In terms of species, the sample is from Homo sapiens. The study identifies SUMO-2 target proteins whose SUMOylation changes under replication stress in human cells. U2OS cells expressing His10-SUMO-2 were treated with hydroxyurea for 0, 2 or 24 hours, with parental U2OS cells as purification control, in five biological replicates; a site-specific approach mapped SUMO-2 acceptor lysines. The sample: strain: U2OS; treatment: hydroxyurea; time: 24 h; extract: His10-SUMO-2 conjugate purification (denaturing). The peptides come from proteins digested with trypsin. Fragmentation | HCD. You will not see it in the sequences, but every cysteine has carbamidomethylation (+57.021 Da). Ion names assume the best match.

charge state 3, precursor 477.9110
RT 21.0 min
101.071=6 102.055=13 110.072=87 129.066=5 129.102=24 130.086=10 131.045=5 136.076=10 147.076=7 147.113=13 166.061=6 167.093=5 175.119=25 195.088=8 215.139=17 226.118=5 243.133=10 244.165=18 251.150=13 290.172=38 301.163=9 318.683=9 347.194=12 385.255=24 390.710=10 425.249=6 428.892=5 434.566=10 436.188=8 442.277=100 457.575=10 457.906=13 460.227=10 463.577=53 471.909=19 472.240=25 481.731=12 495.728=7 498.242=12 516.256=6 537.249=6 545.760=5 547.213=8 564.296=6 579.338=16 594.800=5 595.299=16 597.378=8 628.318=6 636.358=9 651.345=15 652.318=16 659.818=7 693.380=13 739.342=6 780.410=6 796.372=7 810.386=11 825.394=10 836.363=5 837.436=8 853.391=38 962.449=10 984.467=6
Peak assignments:
175.119 y1+ +R
385.255 y3+ +PL
442.277 y4+ +G
579.338 y5+ +H
290.172 y5++
636.358 y6+ +G
318.683 y6++
693.380 y7+ +G
347.194 y7++
780.410 y8+ +S
390.710 y8++
837.436 y9+ +G
651.345 y14++
434.566 y14+++
131.045 b1+ +(carb)-S
498.242 b5+
595.299 b6+ +P
652.318 b7+ +G
739.342 b8+ +S
796.372 b9+ +G
853.391 b10+ +G
495.728 b11++ +H
425.249 y4-NH3+
516.256 y12-NH3++
836.363 b10-NH3+
825.394 a10+
471.909 p-H2O+++
472.240 p-NH3+++
167.093 internal-GH-CO
195.088 internal-GH
110.072 imm. H
What it could be:
#1 (carb)-SPRGGPGSGGHGPLR - 0.99
PTMs: carbamylation on the N-terminus; Formula: C58H94N24O19; Theoretical neutral mass: 1430.7127 Da; Mass error: -1.1 ppm; Matched intensity: 62%; Protein match: Zinc finger protein 687 (ZNF687, Q8N1G0); Position in protein: 1099-1113; Protein's organism: Homo sapiens; Neutral mass: 1430.711 Da; Residues whose order the peaks leave open: P2-G5, P13-L14